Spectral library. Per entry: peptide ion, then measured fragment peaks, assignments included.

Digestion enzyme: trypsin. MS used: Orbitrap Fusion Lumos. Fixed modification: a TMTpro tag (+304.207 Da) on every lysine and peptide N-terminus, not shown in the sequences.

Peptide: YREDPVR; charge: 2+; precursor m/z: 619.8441
175.119 [20] (y1)
226.811 [5]
226.827 [16]
230.170 [2]
243.430 [1]
353.229 [5] (y3-H2O)
354.213 [5] (y3-NH3)
371.240 [100] (y3)
434.728 [12] (b4++)
468.279 [2] (b1)
486.265 [2] (y4)
492.256 [1]
541.793 [8]
561.618 [1]
582.356 [2]
587.829 [5]
588.178 [1]
589.828 [8]
598.833 [5]
610.835 [6] (prec-H2O++)
611.331 [37] (prec-NH3++)
624.377 [2] (b2)
625.365 [1]
713.329 [5]
725.427 [2] (a3)
745.509 [2]
753.418 [4] (b3)
770.445 [2]
780.464 [2]
796.465 [14]
851.421 [16] (b4-NH3)
868.448 [85] (b4)
927.465 [2]
1019.526 [5]
1036.570 [6] (a6)
1062.515 [2]
1064.562 [4] (b6)
1066.537 [7]
1079.545 [3]
1081.567 [3]
1083.568 [6]
1084.547 [3]
How sure: 90%

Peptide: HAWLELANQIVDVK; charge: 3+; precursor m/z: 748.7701
159.091 [12] (immonium W)
226.812 [30]
226.828 [52]
243.108 [9] (internal NQ)
258.813 [4]
262.921 [5]
272.162 [4]
300.153 [5]
305.214 [6] (intact tag)
336.201 [15]
350.198 [30] (b3++)
358.329 [5]
392.745 [7]
406.741 [32] (b4++)
436.765 [5]
442.274 [9] (b1)
451.320 [44] (y1)
457.762 [7]
471.261 [100] (b5++)
477.020 [5]
504.800 [6]
513.311 [29] (b2)
518.799 [6] (b6-H2O++)
527.803 [52] (b6++)
550.386 [25] (y2)
552.369 [7]
563.322 [10] (b7++)
620.342 [17] (b8++)
628.857 [14]
658.116 [5]
664.417 [7]
665.415 [35] (y3)
675.861 [6] (b9-NH3++)
684.368 [22] (b9++)
699.392 [22] (b3)
745.346 [5]
763.481 [5]
764.481 [50] (y4)
774.471 [13]
811.942 [4]
812.474 [14] (b4)
877.566 [15] (y5)
941.514 [19] (b5)
985.623 [6]
1054.599 [12] (b6)
1125.637 [9] (b7)
1208.617 [5]
1334.730 [5]
1335.738 [8]
1337.724 [7]
1338.744 [9]
1339.753 [18]
1341.752 [20]
1657.287 [5]
1929.914 [4]
1949.235 [5]
How sure: 99%

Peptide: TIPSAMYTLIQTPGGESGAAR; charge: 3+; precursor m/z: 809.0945
136.075 [21] (immonium Y)
175.119 [7] (y1)
226.821 [28]
230.169 [3]
242.149 [3] (internal IQ)
247.107 [10] (internal YT-H2O)
265.118 [5] (internal YT)
378.147 [12] (internal MYT-H2O)
378.731 [23]
387.736 [20]
396.157 [3] (internal MYT)
401.194 [9] (y9++)
406.262 [7] (b1)
451.319 [3]
451.719 [3] (y10++)
453.257 [18]
461.246 [10] (y5)
491.278 [3]
501.335 [4] (b2-H2O)
519.345 [51] (b2)
534.786 [11]
576.306 [27]
585.312 [26]
617.372 [3]
618.853 [6]
623.319 [4]
632.848 [7]
633.268 [5]
647.309 [5] (y7)
651.280 [3] (internal PSAMYT)
685.418 [6] (b4-H2O)
703.429 [12] (b4)
704.330 [11] (y8)
737.455 [8]
737.956 [17]
746.474 [4] (a5)
756.454 [7] (b5-H2O)
773.467 [4]
774.466 [89] (b5)
784.354 [6] (y9-NH3)
801.382 [100] (y9)
858.401 [8]
877.511 [3] (a6)
902.429 [34] (y10)
904.506 [4]
905.506 [64] (b6)
953.485 [8]
1012.478 [14] (y11-H2O)
1013.464 [13] (y11-NH3)
1030.487 [38] (y11)
1068.569 [9] (b7)
1125.570 [7] (y12-H2O)
1133.633 [4]
1135.630 [4]
1136.142 [7]
1143.572 [26] (y12)
1151.609 [18] (b8-H2O)
1169.622 [8] (b8)
1256.654 [7] (y13)
1264.685 [3] (b9-H2O)
1282.700 [8] (b9)
1313.762 [3]
1319.795 [4]
1357.706 [5] (y14)
How sure: 99%